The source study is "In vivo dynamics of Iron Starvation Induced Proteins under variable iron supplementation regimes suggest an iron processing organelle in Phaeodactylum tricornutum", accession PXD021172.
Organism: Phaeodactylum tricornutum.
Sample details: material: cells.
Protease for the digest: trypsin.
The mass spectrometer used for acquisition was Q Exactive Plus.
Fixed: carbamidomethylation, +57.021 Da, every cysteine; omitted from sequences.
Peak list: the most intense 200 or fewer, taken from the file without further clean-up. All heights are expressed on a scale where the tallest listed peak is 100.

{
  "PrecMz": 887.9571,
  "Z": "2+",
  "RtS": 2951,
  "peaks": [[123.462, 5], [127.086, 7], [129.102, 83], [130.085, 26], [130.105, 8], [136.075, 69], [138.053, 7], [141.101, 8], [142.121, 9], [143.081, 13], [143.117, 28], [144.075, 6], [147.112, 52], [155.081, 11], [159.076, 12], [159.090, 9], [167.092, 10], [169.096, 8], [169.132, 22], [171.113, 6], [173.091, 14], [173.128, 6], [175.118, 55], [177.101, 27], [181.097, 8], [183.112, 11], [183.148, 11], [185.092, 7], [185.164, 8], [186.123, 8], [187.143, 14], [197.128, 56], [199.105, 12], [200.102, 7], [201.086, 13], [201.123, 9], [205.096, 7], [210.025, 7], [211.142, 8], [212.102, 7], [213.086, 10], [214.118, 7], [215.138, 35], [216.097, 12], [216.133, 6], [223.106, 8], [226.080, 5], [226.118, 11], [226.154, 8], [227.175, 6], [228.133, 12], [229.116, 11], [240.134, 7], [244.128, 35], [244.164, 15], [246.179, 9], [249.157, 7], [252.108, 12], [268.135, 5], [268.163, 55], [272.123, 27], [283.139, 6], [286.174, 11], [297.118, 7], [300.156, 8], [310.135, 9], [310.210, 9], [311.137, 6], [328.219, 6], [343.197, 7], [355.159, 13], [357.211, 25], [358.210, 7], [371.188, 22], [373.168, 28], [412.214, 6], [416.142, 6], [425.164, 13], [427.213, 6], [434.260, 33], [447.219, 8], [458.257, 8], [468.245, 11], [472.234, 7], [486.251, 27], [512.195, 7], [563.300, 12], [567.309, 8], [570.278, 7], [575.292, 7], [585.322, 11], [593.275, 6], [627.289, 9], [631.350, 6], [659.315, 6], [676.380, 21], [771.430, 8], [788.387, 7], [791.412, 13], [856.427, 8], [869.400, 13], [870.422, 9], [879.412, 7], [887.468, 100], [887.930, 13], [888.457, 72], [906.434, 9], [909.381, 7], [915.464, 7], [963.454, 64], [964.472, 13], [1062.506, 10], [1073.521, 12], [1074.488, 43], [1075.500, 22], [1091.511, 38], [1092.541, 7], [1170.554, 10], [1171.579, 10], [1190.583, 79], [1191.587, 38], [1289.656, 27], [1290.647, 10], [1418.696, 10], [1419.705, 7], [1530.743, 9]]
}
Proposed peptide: LTAAEVVQGDDLESTVK [99%]
Modifications: none
Chemical formula: C75H127N19O30
Theoretical neutral mass: 1773.8996 Da
Precursor error: +0.0 ppm
Explained intensity: 53%
Bond coverage: 14 of 16
Protein match: Alanine--tRNA ligase (PTTT1_LOCUS14719, A0A8J9T9Q1)
Residues: 601-617
Protein's organism: Phaeodactylum tricornutum
Measured neutral mass: 1773.900 Da
Order not shown by the fragments: L1-T2, S14-T15
Assignments:
* 129.102 = y1-H2O
* 1190.583 = y11
* 963.454 = y9
* 197.128 = b2-H2O
* 268.163 = b3-H2O
* 147.112 = y1
* 1074.488 = y10-NH3
* 1091.511 = y10
* 1191.587 = y11+i
* 244.128 = int(TAA)
* 215.138 = b2
* 434.260 = y4
* 373.168 = int(TAAE)
* 1289.656 = y12
* 272.123 = int(AAE)
* 486.251 = b5
* 130.085 = y1-NH3
* 357.211 = b4
* 371.188 = int(AAEV)
* 1075.500 = y10-NH3+i
* 676.380 = y6
* 173.091 = int(TA)
* 187.143 = a2
* 201.086 = int(AE)
* 791.412 = y7
* 143.081 = int(AA)
* 563.300 = y5
* 228.133 = int(VQ)
* 183.112 = int(TV-H2O)
* 468.245 = b5-H2O
* 585.322 = b6
* 229.116 = int(EV)
* 155.081 = int(TA-H2O)
* 286.174 = b3
* 226.118 = int(TAA-H2O)
* 1418.696 = y13
* 906.434 = y8
* 246.179 = y2
* 201.123 = int(TV)
* 300.156 = int(AEV)
* 458.257 = a5
* 567.309 = b6-H2O
* 130.105 = y1-H2O+i
* 1419.705 = y13+i
* 358.210 = b4+i
* 173.128 = int(TV-CO)
* 416.142 = int(QGDD)